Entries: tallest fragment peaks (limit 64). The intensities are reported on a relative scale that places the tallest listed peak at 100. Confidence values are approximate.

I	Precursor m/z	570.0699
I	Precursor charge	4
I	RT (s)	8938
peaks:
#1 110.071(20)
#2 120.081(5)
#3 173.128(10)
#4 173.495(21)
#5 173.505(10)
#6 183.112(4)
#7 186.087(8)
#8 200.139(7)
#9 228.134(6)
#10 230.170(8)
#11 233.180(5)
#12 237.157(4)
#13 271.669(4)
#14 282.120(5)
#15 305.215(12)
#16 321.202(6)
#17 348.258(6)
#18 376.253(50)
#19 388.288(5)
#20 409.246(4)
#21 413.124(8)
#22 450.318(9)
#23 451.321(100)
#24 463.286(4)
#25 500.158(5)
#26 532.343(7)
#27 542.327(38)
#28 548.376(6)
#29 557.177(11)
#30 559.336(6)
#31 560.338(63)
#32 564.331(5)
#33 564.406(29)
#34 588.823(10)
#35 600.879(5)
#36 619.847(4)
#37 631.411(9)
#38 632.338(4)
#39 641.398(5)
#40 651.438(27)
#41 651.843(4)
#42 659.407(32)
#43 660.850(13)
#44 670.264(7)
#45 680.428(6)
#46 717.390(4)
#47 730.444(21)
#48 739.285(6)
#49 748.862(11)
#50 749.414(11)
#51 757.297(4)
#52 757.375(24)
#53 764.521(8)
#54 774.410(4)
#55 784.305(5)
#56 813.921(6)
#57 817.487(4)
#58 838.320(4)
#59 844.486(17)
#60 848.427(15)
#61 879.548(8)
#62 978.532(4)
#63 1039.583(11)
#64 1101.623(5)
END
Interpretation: (tmtpro)-APSVANIGSHC(cam)DLSLK(tmtpro)
Reliability: 99%
Elemental formula: C86[13C]14H167N23[15N]4O30S | Precursor mass error: +2.7 ppm | Explained intensity: 77% | Backbone bonds with an ion: 14 of 15 | Protein: Filamin-A (Flna, Q8BTM8) | Protein positions: 2150-2165 | Protein's organism: Mus musculus | Order not shown by the fragments: P2-S3
Peak identities:
110.071  H immonium
186.087  int AN
200.139  int NI-28
228.134  int NI
282.120  int GSH
305.215  whole tag
348.258  a1
376.253  b1
413.124  int HC(cam)D
451.321  y1
500.158  int SHC(cam)D
532.343  a3
542.327  b3-18
560.338  b3
564.406  y2
588.823  y7(2+)
619.847  b10(2+)
631.411  a4
632.338  y8(2+)
641.398  b4-18
651.438  y3
651.843  y9-18(2+)
659.407  b4
660.850  y9(2+)
717.390  y10(2+)
730.444  b5
748.862  b12-17(2+)
757.375  b12(2+)
764.521  y4
774.410  y11(2+)
813.921  b13(2+)
844.486  b6
848.427  b14-18(2+)
879.548  y5
1039.583  y6
1101.623  b9

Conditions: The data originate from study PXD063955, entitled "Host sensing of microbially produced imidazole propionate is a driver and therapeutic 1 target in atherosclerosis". The specimen is from Mus musculus. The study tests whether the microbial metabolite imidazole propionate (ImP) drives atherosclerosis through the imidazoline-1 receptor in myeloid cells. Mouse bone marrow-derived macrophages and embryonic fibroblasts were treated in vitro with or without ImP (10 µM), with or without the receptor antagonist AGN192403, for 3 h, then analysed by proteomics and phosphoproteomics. Cells lysed in 2% SDS/TCEP buffer with protease and phosphatase inhibitors, boiled, clarified; protein digested and analysed by LC-MS/MS on an Orbitrap Fusion, likely isobaric-labelled multiplexes with peptide fractions. Digestion protease: trypsin. The fragmentation method was HCD, and the measurements were made on Orbitrap Fusion.